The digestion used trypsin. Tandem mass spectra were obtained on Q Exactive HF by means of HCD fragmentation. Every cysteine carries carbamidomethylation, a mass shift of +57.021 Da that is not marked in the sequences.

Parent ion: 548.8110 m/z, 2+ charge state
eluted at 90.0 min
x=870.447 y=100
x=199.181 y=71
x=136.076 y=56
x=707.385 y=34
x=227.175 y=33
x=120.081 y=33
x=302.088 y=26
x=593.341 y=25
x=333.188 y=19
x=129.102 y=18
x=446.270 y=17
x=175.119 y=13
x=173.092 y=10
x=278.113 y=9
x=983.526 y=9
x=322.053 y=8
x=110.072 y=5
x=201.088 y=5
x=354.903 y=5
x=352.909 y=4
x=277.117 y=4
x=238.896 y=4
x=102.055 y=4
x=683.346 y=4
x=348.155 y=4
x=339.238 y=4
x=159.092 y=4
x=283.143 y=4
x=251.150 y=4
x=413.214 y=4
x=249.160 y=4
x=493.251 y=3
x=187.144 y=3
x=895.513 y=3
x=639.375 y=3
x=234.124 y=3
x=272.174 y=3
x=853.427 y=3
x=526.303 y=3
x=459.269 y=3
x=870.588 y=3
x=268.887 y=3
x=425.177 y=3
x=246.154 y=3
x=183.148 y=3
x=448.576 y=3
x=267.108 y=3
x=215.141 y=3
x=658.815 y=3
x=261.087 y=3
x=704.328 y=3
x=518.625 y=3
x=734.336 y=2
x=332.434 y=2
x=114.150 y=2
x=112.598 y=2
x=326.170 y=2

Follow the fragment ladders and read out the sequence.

Precursor: m/z 548.8110; charge: 2+; neutral mass: 1095.607 Da.

The y series goes from the C-terminus, and its starting value is water plus a proton (19.018):
y1 175.119: +156.101 = R
y2 246.154: +71.035 = A
y3 333.188: +87.034 = S
y4 446.270: +113.082 = L/I
y5 593.341: +147.071 = F
y6 707.385: +114.044 = N
y7 870.447: +163.062 = Y
y8 983.526: +113.079 = L/I
Last y -> MH+ (whole peptide): 113.09 = L/I

The match is the peptide LLYNFLSAR. Its calculated mass is 1095.608 Da. Note that the steps do not separate L from I.

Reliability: near certain, 99%
Peak labels: y7 at 870.447, a2 at 199.181, imm(Y) at 136.076, y6 at 707.385, b2 at 227.175, imm(F) at 120.081, y5 at 593.341, y3 at 333.188, y4 at 446.270, y1 at 175.119, int. YN at 278.113, y8 at 983.526, y7-NH3 at 853.427, y2 at 246.154